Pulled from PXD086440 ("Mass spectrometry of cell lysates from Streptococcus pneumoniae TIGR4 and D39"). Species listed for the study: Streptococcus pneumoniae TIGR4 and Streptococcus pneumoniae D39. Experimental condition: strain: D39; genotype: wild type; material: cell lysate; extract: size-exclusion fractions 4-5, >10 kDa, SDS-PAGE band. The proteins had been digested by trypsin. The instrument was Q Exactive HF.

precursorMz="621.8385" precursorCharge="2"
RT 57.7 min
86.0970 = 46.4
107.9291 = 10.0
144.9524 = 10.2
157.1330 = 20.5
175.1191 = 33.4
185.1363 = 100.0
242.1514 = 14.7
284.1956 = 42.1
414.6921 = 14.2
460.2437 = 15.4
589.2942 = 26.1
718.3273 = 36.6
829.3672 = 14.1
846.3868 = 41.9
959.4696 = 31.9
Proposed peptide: LAVLQEEVADR
ID confidence: confident, 99%
Modifications: none; Precursor mass error: +0.7 ppm; Explained intensity: 71%; Backbone bonds with an ion: 6 of 10; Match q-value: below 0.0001; Neutral mass: 1241.662 Da; Order not shown by the fragments: L1-V3, V8-D10
Fragment matches: 86.10 (immonium L/I), 157.13 (a2), 175.12 (y1), 284.20 (b3), 414.69 (y7-18^2+), 460.24 (y4), 589.29 (y5), 718.33 (y6), 829.37 (y7-17), 846.39 (y7), 959.47 (y8)